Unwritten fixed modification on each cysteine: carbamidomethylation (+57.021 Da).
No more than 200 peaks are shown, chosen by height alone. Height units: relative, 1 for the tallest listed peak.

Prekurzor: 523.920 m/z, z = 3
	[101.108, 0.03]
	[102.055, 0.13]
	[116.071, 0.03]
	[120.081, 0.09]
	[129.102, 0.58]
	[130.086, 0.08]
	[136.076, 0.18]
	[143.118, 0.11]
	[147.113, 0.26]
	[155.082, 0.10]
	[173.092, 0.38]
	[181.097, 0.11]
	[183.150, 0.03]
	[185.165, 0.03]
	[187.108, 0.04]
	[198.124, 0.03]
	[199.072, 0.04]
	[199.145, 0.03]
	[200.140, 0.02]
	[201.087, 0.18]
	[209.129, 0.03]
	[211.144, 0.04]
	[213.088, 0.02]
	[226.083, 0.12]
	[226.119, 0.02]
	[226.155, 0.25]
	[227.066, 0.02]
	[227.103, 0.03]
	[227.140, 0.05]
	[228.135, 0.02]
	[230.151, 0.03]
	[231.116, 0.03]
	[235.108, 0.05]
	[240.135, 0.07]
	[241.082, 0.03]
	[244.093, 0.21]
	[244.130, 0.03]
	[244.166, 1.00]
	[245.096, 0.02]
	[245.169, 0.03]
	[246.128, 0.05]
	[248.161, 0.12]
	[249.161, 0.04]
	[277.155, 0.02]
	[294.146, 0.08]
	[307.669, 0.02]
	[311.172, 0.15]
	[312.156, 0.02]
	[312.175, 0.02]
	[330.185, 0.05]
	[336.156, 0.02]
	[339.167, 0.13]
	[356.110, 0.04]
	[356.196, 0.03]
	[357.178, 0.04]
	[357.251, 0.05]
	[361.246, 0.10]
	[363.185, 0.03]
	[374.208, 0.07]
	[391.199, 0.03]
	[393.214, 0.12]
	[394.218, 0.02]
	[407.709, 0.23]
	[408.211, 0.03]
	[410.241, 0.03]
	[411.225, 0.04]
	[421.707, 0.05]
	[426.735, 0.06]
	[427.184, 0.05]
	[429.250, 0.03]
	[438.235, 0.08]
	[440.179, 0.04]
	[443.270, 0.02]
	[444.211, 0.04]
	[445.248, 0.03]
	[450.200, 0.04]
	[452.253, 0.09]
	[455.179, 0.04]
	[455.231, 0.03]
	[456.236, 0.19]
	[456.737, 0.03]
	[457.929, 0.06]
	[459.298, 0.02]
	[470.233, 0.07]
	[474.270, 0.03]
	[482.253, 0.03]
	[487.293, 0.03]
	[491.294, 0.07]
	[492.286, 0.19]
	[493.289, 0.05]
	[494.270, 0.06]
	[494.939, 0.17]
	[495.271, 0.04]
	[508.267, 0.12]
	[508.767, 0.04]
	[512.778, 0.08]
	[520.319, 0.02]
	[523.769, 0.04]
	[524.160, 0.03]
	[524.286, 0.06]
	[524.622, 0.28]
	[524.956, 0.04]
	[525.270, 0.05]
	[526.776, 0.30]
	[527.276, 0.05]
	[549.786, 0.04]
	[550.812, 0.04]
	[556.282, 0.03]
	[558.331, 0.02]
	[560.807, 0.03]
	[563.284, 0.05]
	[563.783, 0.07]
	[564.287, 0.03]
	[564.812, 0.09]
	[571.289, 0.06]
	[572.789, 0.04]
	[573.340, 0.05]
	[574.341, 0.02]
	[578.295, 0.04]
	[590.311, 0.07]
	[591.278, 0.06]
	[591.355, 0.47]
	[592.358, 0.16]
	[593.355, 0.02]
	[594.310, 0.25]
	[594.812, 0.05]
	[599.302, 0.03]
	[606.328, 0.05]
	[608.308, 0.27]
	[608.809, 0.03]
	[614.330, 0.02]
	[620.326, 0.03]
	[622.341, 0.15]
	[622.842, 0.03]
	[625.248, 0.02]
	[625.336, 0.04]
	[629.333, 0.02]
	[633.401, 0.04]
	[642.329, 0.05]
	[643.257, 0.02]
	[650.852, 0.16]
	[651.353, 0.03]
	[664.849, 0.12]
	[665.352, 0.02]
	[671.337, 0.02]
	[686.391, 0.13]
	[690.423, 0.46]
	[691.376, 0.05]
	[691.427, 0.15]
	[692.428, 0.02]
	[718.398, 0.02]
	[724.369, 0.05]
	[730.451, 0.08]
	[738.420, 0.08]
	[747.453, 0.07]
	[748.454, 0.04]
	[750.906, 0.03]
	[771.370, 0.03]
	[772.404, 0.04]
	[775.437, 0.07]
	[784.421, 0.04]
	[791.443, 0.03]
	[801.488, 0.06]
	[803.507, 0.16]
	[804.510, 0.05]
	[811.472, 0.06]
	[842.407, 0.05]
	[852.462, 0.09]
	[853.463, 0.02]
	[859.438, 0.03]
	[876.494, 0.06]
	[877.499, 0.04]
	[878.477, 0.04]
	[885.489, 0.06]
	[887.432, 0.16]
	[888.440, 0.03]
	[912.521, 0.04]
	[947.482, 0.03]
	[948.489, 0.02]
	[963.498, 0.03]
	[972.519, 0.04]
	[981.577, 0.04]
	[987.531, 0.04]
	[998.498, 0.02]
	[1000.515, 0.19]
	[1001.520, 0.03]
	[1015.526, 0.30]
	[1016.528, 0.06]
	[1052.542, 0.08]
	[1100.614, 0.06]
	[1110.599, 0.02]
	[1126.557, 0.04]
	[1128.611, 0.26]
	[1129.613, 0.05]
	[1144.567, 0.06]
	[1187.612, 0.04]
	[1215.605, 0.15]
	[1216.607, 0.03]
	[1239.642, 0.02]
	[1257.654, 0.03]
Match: unassigned

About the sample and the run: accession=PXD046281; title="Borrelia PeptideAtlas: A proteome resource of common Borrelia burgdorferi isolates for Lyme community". Taxonomy: Borreliella burgdorferi. Sample conditions: run type: fraction series; strain: B31-5A4; extract: total proteome, high pH reversed-phase fractionation; fraction: fraction 4.